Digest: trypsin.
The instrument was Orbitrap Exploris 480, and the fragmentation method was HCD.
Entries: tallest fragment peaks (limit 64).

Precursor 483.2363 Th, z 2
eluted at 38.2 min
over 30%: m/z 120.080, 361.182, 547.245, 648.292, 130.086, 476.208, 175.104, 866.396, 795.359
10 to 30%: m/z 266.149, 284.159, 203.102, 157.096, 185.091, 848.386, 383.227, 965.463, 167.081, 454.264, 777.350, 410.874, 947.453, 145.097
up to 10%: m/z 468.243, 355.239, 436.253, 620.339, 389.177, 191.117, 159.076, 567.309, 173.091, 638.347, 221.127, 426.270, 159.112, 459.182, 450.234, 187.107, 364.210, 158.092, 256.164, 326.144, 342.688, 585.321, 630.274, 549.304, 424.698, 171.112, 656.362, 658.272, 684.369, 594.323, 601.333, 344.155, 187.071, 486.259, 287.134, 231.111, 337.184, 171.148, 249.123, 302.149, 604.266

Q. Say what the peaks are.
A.
| m/z | ion |
|---|---|
| 361.182 | y(3) +GER |
| 476.208 | y(4) +D |
| 547.245 | y(5) +A |
| 648.292 | y(6) +T |
| 795.359 | y(7) +F |
| 866.396 | y(8) +A |
| 171.112 | b(2) +VA |
| 158.092 | y(1)-NH3 |
| 287.134 | y(2)-NH3 |
| 344.155 | y(3)-NH3 |
| 459.182 | y(4)-NH3 |
| 777.350 | y(7)-H2O |
| 389.177 | y(7)-H2O²⁺ |
| 848.386 | y(8)-H2O |
| 424.698 | y(8)-H2O²⁺ |
| 965.463 | prec |
| 145.097 | int. TA-CO |
| 159.076 | int. AD-CO |
| 173.091 | int. TA |
| 187.071 | int. AD |
| 221.127 | int. FT-CO |
| 231.111 | int. FT-H2O |
| 249.123 | int. FT |
| 120.080 | immonium F |

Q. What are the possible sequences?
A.
  VAFTADGER, probability 0.99